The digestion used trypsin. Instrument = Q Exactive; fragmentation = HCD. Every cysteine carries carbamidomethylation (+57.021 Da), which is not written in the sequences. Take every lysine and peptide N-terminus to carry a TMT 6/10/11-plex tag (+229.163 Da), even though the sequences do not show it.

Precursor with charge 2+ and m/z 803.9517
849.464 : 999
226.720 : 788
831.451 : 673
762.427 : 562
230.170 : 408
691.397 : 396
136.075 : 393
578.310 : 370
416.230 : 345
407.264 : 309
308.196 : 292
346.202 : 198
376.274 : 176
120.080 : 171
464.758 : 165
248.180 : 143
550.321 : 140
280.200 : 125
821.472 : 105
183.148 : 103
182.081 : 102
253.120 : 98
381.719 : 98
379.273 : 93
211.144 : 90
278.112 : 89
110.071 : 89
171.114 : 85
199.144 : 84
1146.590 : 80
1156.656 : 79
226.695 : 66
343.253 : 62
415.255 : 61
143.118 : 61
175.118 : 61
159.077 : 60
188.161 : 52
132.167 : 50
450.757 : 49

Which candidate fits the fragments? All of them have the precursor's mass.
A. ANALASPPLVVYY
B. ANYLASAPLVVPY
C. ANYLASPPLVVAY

C

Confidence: 99%
Fragment annotation: imm Y = 136.08 | internal-VA-CO = 143.12 | internal-AS = 159.08 | internal-VA = 171.11 | y1+ = 182.08 | internal-PL-CO = 183.15 | internal-VV = 199.14 | internal-PL = 211.14 | whole tag = 230.17 | y2+ = 253.12 | internal-NY = 278.11 | internal-PPL = 308.20 | internal-PPLV = 407.26 | b2+ = 415.26 | a3+ = 550.32 | b3+ = 578.31 | b4+ = 691.40 | b5+ = 762.43 | a6+ = 821.47 | b6-H2O+ = 831.45 | b6+ = 849.46 | b9+ = 1156.66